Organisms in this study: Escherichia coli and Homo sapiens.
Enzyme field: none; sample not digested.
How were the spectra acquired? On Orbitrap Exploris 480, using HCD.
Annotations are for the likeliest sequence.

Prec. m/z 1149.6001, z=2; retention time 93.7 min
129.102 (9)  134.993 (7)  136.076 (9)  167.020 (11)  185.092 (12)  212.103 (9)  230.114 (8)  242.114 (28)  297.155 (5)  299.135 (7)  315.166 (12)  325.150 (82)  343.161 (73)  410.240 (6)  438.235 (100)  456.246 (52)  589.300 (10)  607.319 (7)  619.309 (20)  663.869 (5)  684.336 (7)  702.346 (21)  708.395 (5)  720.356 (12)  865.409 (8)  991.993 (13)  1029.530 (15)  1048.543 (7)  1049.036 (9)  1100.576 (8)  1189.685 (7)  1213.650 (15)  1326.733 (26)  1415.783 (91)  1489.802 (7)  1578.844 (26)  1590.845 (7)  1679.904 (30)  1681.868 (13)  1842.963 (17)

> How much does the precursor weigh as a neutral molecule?
It is 2297.186 Da, since (m/z − 1.00728) × 2 gives that value.

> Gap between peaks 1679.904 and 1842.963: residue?
Between the peaks lies a gap of 163.059, matching tyrosine (Y), for which the residue mass is 163.063.

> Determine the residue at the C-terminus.
A = alanine.

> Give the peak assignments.
y10 = 1189.685, y12 +PE = 1415.783, y12^2 = 708.395, y13 +Y = 1578.844, y14 +T = 1679.904, y15 +Y = 1842.963, b2 +(ac)-AA = 185.092, b3 +G = 242.114, b4 +T = 343.161, b5 +L = 456.246, b6 +Y = 619.309, b7 +T = 720.356, b17^2 = 991.993, b18^2 +L = 1048.543, y18-17^2 = 1049.036, b4-18 = 325.150, b5-18 = 438.235, b7-18 = 702.346, b8-18 = 865.409, a4 = 315.166, internal-AGT-18 = 212.103, internal-AGT = 230.114, immonium Y = 136.076

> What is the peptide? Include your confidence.
  (ac)-AAGTLYTYPENWRAFKALIA [0.99]